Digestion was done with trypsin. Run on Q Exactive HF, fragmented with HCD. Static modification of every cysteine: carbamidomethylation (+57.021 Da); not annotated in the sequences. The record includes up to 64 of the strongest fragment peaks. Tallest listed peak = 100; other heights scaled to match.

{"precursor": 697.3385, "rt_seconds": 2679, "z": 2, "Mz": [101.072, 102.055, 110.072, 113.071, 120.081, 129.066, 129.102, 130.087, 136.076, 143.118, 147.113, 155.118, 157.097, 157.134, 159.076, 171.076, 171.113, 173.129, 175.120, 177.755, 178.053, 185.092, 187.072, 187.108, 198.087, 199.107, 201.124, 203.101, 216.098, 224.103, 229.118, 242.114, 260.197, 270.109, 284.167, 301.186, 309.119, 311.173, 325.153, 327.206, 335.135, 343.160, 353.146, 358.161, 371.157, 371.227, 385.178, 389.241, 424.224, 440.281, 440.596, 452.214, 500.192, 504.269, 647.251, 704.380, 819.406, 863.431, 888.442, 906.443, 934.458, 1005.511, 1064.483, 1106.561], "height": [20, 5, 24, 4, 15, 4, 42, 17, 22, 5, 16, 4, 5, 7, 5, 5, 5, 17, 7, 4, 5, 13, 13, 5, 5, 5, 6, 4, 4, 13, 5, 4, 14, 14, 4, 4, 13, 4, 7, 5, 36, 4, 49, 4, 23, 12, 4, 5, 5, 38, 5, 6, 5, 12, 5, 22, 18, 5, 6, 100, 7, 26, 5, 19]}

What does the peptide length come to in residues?
13 amino acid residues.

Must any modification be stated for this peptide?
None to report.

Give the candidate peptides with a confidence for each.
1. EGTTVSDSLDELK, 99%

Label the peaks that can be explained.
a1: 102.055
y1-H2O: 129.102
y1-NH3: 130.087
y1: 147.113
a2: 159.076
TV-CO internal: 173.129
TT-H2O internal: 185.092
b2: 187.072
VS internal: 187.108
TV internal: 201.124
TT internal: 203.101
LD internal: 229.118
y2: 260.197
b3-H2O: 270.109
LDE internal: 358.161
b4-H2O: 371.157
y3-H2O: 371.227
y3: 389.241
y4: 504.269
y6: 704.380
y7: 819.406
y8: 906.443
y9: 1005.511
y10: 1106.561

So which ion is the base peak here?
m/z 906.443, ion y8, the last 8 residues (SDSLDELK), charge 1+.

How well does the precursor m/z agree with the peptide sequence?
Using the theoretical m/z of 697.3383, one obtains an error of +0.3 ppm.